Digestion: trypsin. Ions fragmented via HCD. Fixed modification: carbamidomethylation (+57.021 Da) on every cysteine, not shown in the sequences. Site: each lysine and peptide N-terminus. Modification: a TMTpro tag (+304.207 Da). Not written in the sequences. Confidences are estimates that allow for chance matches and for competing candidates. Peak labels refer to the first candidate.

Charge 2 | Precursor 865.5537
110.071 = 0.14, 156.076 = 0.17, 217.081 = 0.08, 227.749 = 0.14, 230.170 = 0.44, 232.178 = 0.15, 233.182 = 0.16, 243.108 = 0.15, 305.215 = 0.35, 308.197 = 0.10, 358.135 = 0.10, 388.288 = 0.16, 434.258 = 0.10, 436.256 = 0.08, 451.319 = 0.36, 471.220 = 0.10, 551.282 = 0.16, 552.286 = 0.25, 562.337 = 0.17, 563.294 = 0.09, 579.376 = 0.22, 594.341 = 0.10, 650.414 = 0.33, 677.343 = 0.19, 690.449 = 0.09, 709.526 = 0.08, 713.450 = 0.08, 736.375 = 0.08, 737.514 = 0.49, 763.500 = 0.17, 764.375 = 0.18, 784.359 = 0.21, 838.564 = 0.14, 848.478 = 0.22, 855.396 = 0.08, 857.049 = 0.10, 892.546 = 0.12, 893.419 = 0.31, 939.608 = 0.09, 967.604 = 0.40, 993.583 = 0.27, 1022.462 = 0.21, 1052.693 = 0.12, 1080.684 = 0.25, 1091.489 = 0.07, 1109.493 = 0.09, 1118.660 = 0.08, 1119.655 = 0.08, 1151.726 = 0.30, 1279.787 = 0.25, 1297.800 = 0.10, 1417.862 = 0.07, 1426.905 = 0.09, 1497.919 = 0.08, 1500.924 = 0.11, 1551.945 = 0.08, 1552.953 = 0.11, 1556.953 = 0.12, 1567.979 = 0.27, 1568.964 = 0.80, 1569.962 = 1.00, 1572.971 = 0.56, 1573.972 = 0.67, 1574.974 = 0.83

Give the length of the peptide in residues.
7 residues.

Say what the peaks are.
451.32 = y1; 579.38 = y2; 650.41 = y3; 763.50 = y4; 892.55 = y5; 993.58 = y6; 737.51 = b1; 838.56 = b2; 967.60 = b3; 1080.68 = b4; 1151.73 = b5; 1279.79 = b6; 709.53 = a1; 939.61 = a3; 1052.69 = a4; 857.05 = prec-NH3²⁺; 305.22 = cleaved tag

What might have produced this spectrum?
* KTELAQK | 99%

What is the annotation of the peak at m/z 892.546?
m/z 892.546 is y5: the last 5 residues (ELAQK), charge 1+.

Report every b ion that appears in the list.
b1, b2, b3, b4, b5 and b6.

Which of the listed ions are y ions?
y1, y2, y3, y4, y5 and y6.

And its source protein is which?
Spermatogenesis-associated protein 1 (SPATA1, Q5VX52), residues 443 to 449; number of other genes with the same peptide: 1.